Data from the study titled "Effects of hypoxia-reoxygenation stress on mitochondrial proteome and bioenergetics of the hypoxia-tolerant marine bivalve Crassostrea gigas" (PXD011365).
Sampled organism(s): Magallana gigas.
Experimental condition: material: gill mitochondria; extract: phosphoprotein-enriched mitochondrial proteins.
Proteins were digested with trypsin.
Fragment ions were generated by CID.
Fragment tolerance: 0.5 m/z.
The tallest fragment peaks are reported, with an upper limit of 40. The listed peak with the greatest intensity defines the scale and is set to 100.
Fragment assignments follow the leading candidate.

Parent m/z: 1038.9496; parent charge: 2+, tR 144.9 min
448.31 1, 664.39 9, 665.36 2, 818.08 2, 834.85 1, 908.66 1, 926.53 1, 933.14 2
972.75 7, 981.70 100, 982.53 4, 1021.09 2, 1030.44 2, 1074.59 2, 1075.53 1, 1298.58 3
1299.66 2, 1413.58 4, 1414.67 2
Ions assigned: [(448.31, "y3"), (664.39, "y5"), (926.53, "y7"), (933.14, "y14 2+"), (981.70, "y15 2+"), (1298.58, "b10"), (1413.58, "b11"), (972.75, "y15-H2O 2+"), (665.36, "y5 isotope"), (1299.66, "b10 isotope"), (1414.67, "b11 isotope")]
Peptide call: DPTEFFREEFDSESWR
Estimated probability: 90%
Molecular formula: C93H125N23O32
Calculated mass: 2075.8861 Da
Bonds covered: 6 of 15
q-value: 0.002
Observed mass: 2075.885 Da
Cleavage: one end was not made by the enzyme
Order not fixed by the main ion series: T3-E9, S12-E13, S14-R16